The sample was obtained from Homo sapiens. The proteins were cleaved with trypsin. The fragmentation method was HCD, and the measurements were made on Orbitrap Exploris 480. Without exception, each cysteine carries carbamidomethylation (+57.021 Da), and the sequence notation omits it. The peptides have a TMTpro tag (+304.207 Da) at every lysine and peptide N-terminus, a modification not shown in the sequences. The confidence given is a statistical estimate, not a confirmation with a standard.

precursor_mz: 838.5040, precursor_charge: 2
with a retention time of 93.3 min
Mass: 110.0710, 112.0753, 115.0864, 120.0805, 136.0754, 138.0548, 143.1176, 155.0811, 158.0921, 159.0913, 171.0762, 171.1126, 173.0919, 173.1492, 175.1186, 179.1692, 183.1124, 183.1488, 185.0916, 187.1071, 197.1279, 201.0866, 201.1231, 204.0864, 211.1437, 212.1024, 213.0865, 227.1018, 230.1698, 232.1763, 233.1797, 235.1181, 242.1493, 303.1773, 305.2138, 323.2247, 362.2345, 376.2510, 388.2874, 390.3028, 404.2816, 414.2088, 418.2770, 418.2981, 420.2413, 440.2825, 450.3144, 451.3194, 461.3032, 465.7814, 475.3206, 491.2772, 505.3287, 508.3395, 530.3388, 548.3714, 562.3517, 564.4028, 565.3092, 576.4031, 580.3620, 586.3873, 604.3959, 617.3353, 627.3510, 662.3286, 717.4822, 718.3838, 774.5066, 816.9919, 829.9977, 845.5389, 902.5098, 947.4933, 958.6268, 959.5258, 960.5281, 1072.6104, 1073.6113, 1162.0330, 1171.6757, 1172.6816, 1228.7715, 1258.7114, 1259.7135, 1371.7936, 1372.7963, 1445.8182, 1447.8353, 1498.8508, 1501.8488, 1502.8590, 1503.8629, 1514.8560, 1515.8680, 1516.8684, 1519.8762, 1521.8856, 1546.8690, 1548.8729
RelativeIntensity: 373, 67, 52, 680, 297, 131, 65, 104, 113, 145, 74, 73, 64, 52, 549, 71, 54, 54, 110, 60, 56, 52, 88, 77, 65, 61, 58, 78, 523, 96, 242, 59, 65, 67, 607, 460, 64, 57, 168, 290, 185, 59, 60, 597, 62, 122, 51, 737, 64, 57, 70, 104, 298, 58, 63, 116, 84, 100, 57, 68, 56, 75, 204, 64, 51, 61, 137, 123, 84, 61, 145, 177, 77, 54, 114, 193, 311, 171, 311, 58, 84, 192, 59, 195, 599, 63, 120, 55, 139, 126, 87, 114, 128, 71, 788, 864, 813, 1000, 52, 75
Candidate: LSVLGAITSVQQR
Reliability: 0.99
PTMs: only the fixed ones; Error: -1.1 ppm; Bonds covered: 10 of 12; Source protein: Eukaryotic peptide chain release factor subunit 1 (ETF1, P62495); Species: Homo sapiens; Measured neutral mass: 1674.993 Da; Order not shown by the fragments: S9-Q11
Annotation: y1-NH3 = 158.0921; y1 = 175.1186; internal LGA = 242.1493; y2 = 303.1773; tag ion = 305.2138; a1 = 390.3028; y3-NH3 = 414.2088; b1 = 418.2981; b2 = 505.3287; a3 = 576.4031; b3-H2O = 586.3873; b3 = 604.3959; y5 = 617.3353; b4 = 717.4822; y6 = 718.3838; b5 = 774.5066; p-NH3 2+ = 829.9977; b6 = 845.5389; y8 = 902.5098; b7 = 958.6268; y9 = 959.5258; y10 = 1072.6104; y11 = 1171.6757; y12 = 1258.7114